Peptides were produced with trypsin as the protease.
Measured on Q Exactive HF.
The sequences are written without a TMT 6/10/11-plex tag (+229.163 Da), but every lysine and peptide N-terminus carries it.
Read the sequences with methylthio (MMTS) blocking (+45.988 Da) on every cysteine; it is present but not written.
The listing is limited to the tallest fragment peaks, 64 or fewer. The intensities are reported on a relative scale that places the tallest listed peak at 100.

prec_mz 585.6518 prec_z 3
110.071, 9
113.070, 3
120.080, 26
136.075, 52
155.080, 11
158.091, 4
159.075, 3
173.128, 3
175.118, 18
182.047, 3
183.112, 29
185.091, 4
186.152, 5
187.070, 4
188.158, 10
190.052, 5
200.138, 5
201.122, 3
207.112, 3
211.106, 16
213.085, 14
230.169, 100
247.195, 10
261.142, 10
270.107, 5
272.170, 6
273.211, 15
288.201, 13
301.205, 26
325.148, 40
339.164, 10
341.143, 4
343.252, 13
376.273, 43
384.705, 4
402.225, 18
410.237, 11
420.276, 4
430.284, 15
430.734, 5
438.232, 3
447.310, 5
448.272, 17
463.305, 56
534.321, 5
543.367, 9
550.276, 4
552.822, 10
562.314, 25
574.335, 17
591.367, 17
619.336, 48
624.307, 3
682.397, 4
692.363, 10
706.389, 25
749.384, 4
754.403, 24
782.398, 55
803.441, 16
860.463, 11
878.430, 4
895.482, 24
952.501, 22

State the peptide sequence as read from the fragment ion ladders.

Neutral mass 1753.934 Da (precursor m/z 585.6518, 3+).

y fragments, read from the C-terminus, starting with one water and one proton (19.018):
y1 376.273: +357.255 = K(+229.16)
y2 463.305: +87.032 = S
y3 591.367: +128.062 = Q
y4 706.389: +115.022 = D
y5 803.441: +97.052 = P
y6 860.463: +57.022 = G
What is left from the last y ion to MH+: 894.48 = a gap that this step does not resolve

b ions: N-terminus first, starting mass one proton (1.007):
b1 301.205: +300.198 = A with the terminal +229.16
b2 448.272: +147.067 = F
b3 562.314: +114.042 = N
b4 619.336: +57.022 = G
b5 782.398: +163.062 = Y
b6 895.482: +113.084 = L/I
b7 952.501: +57.019 = G

We match the spectrum to AFNGYLGPDQSK, calculated mass 1753.940 Da. These steps cannot tell L from I.

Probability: 99%
Identified fragments: immonium F 120.080, immonium Y 136.075, int GP 155.080, int PD-CO 185.091, int PD 213.085, cleaved tag 230.169, int GPD 270.107, a1 273.211, b1 301.205, int PDQ 341.143, y1 376.273, y5++ 402.225, a2 420.276, y6++ 430.734, b2 448.272, y2 463.305, a3 534.321, b3 562.314, y3-NH3 574.335, y3 591.367, b4 619.336, y4 706.389, a5 754.403, b5 782.398, y5 803.441, y6 860.463, b6 895.482, b7 952.501